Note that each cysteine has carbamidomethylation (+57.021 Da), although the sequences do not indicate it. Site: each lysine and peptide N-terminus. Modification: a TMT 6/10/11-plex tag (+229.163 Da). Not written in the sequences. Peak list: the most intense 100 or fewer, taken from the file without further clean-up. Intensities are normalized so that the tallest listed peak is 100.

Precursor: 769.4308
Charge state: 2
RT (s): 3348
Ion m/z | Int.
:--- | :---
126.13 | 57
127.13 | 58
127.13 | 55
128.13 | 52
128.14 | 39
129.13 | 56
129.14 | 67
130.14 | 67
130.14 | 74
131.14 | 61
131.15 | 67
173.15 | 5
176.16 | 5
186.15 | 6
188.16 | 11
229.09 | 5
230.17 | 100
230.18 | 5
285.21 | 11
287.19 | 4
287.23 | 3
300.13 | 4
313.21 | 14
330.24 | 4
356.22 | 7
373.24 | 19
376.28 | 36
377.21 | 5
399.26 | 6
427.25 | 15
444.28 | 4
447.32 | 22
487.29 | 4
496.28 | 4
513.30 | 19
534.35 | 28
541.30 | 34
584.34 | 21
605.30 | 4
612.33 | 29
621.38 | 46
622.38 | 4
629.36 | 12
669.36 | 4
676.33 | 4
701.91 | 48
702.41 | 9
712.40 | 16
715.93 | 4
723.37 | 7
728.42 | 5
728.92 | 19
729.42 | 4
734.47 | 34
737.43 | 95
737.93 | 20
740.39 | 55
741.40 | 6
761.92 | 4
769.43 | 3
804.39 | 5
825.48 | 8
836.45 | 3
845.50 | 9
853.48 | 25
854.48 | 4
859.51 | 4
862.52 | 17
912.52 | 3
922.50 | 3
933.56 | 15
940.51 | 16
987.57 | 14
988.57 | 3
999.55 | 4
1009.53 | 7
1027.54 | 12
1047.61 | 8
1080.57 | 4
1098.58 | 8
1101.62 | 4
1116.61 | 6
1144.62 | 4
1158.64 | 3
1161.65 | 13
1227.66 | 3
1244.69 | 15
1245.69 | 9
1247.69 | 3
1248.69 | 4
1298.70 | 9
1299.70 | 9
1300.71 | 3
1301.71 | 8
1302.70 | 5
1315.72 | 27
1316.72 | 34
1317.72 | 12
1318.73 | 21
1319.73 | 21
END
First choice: M(ox)NNAQLSSAK
Estimated probability: 99%
PTMs: oxidation on M1 | Mass error: +8.8 ppm | Share of listed intensity explained: 71% | Bonds covered: 9 of 9 | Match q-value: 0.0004 | From protein: Peptidase M42 family protein (Dhaf_2768, B8FX73) | Protein positions: 1-10 | Neutral mass: 1536.847 Da | Order taken from the database: none
Fragment ions: reporter ion (126.13) | reporter ion (127.13) | reporter ion (127.13) | reporter ion (128.13) | reporter ion (128.14) | reporter ion (129.13) | reporter ion (129.14) | reporter ion (130.14) | reporter ion (130.14) | reporter ion (131.14) | reporter ion (131.15) | whole tag (230.17) | int NNA (300.13) | y1 (376.28) | b1 (377.21) | b2-CH4SO (427.25) | y2 (447.32) | y3 (534.35) | b3-CH4SO (541.30) | b3 (605.30) | b4-CH4SO (612.33) | y4 (621.38) | y4 M+1 (622.38) | b4 (676.33) | y5 (734.47) | parent-CH4SO^2+ (737.43) | parent-CH4SO^2+ M+1 (737.93) | b5-CH4SO (740.39) | b5-CH4SO M+1 (741.40) | parent^2+ (769.43) | b5 (804.39) | y6-NH3 (845.50) | b6-CH4SO (853.48) | b6-CH4SO M+1 (854.48) | y6 (862.52) | y7 (933.56) | b7-CH4SO (940.51) | b8-CH4SO (1027.54) | y8 (1047.61) | b9-CH4SO (1098.58) | y9-NH3 (1144.62) | y9 (1161.65)

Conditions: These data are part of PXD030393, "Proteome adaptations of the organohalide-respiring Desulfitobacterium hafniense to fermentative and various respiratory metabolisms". organism=Desulfitobacterium hafniense DCB-2. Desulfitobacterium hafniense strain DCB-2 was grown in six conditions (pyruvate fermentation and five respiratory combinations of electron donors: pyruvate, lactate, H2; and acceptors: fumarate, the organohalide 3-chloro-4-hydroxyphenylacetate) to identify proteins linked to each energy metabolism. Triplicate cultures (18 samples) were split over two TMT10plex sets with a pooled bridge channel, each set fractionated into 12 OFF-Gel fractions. Protease: trypsin. The spectra come from Orbitrap Fusion Lumos, and fragmentation was by HCD.